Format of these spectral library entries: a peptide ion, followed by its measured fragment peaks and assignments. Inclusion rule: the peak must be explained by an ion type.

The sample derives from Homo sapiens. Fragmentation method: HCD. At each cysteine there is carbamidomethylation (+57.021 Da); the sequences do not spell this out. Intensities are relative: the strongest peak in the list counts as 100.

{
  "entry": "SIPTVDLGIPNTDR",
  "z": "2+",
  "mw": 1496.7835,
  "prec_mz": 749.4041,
  "peak_list": [[171.113, 13.34, "internal-LG"], [173.130, 27.03, "a2"], [175.120, 18.27, "y1"], [181.098, 16.85, "internal-PT-H2O"], [199.109, 23.85, "internal-PT"], [201.125, 6.57, "b2"], [280.167, 7.28, "b3-H2O"], [286.142, 2.98, "internal-DLG"], [298.178, 4.25, "b3"], [413.205, 34.89, "internal-PTVD"], [498.292, 5.03, "b5"], [526.289, 6.35, "internal-PTVDL"], [583.310, 6.23, "internal-PTVDLG"], [602.293, 100.00, "y5"], [649.344, 64.06, "y12 2+"], [715.379, 11.93, "y6"], [772.399, 65.77, "y7"], [885.486, 30.32, "y8"], [1000.513, 38.40, "y9"], [1099.577, 23.73, "y10"], [1200.623, 13.85, "y11"], [1297.679, 22.45, "y12"]]
}
Estimated confidence: confident

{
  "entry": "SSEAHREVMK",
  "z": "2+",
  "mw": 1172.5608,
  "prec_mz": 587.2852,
  "peak_list": [[102.055, 24.62, "imm(E)"], [104.053, 10.72, "imm(M)"], [110.072, 64.44, "imm(H)"], [129.102, 100.00, "y1-H2O"], [130.086, 65.10, "y1-NH3"], [147.076, 12.53, "a2"], [147.113, 97.05, "y1"], [157.060, 12.71, "b2-H2O"], [175.071, 13.51, "b2"], [260.142, 9.52, "y2-H2O"], [278.153, 52.98, "y2"], [286.103, 31.02, "b3-H2O"], [304.113, 8.01, "b3"], [377.220, 6.60, "y3"], [399.182, 64.61, "b7 2+"], [435.730, 34.96, "y7 2+"], [439.709, 6.78, "b8-H2O 2+"], [448.715, 92.34, "b8 2+"], [491.244, 8.17, "y8-H2O 2+"], [500.258, 24.49, "y8 2+"], [506.263, 8.30, "y4"], [514.234, 28.09, "b9 2+"], [543.772, 40.48, "y9 2+"], [578.284, 57.39, "parent-H2O 2+"], [578.776, 63.18, "parent-NH3 2+"], [662.361, 12.75, "y5"], [797.350, 38.65, "b7"], [799.418, 31.46, "y6"], [868.421, 23.32, "a8"], [870.457, 41.22, "y7"], [879.380, 8.01, "b8-NH3"], [896.414, 52.41, "b8"], [1027.464, 53.88, "b9"]]
}
Estimated confidence: confident